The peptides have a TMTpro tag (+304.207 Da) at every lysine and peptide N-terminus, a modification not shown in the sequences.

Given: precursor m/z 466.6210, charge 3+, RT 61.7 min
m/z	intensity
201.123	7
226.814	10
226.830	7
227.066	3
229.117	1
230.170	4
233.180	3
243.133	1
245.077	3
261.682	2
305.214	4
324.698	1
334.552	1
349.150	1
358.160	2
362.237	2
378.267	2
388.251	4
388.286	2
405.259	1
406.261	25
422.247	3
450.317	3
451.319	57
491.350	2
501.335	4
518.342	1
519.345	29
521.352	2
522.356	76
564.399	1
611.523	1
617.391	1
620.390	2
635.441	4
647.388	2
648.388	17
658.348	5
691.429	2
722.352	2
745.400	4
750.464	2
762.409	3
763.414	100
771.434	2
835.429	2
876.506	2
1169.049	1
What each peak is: 201.123 DI-28 internal; 227.066 ED-18 internal; 229.117 DI internal; 243.133 LE internal; 245.077 ED internal; 261.682 y2^2; 305.214 tag ion; 358.160 LED internal; 378.267 a1; 406.261 b1; 451.319 y1; 491.350 a2; 501.335 b2-18; 519.345 b2; 522.356 y2; 620.390 a3; 635.441 y3; 648.388 b3; 745.400 b4-18; 750.464 y4; 763.414 b4; 876.506 b5
What it could be:
#1 TLEDIAK, near certain
Modifications: only the fixed ones | Calculated mass: 1396.8423 Da | Matched intensity: 84% | Cleavages seen: 6 of 6 | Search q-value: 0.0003 | Taxon: Bdellovibrio bacteriovorus | Order not shown by the fragments: none

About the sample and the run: Sampled organism(s): Bdellovibrio bacteriovorus HD100. Digestion protease: trypsin. Run on Orbitrap Fusion Lumos.